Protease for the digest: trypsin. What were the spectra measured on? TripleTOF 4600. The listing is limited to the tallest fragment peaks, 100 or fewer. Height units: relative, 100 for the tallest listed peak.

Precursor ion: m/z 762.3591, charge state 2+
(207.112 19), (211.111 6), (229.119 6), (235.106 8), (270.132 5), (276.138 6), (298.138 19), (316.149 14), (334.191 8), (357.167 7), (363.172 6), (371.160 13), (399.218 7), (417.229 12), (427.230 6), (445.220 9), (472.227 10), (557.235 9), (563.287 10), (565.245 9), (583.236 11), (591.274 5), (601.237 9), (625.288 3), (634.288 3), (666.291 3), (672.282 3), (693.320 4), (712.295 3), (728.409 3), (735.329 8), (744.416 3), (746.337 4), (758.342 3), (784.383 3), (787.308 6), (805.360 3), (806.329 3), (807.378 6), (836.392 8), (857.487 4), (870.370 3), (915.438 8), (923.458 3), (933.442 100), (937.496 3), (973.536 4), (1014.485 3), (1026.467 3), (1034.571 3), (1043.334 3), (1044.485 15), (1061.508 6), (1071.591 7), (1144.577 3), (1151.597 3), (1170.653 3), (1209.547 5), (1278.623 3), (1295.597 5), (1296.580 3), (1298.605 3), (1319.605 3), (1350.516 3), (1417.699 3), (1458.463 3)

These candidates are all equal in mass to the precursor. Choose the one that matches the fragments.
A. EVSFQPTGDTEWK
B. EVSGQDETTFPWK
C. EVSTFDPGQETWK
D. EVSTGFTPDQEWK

A fits best.

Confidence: firm, 99%
Fragment assignments: b_2-H2O 211.111, b_2 229.119, internal FQ 276.138, b_3-H2O 298.138, b_3 316.149, internal PTGD 371.160, y_4 563.287, b_5 591.274, y_6 735.329, y_7 836.392, y_8-H2O 915.438, y_8 933.442, y_9 1061.508, y_11 1295.597